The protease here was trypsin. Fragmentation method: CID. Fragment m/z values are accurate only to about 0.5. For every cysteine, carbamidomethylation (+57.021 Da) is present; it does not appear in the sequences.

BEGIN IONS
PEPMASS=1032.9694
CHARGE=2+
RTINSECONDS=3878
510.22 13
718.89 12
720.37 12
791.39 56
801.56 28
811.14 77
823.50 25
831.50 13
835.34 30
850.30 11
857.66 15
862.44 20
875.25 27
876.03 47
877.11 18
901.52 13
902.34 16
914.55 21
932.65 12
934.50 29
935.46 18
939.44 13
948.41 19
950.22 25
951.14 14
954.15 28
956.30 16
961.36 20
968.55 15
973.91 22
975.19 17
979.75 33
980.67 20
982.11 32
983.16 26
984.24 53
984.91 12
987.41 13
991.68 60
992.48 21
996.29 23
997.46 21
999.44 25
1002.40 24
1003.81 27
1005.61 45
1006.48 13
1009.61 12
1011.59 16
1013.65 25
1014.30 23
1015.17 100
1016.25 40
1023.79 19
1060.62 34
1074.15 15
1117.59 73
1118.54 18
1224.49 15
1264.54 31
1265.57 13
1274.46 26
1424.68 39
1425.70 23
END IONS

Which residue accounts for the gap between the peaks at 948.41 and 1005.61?
Gap of 57.20 observed, consistent with residue mass 57.02 for glycine (G).

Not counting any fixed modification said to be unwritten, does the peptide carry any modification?
None to report.

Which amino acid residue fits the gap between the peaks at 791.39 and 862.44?
The gap comes to 71.05. The residue that fits is alanine (A), residue mass 71.04.

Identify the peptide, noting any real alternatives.
EGEEPVCFGPTAPLADYGR (99%)

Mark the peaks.
510.22 y4
791.39 y7
862.44 y8
1060.62 y10
1117.59 y11
1264.54 y12
1424.68 y13
811.14 y15^2
968.55 y18^2
948.41 b8
1005.61 b9
1274.46 b12
987.41 b9-H2O
1006.48 b9 isotope
1118.54 y11 isotope
1265.57 y12 isotope
1425.70 y13 isotope

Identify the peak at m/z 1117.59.
The peak at m/z 1117.59 is y11: the last 11 residues (GPTAPLADYGR), charge 1+.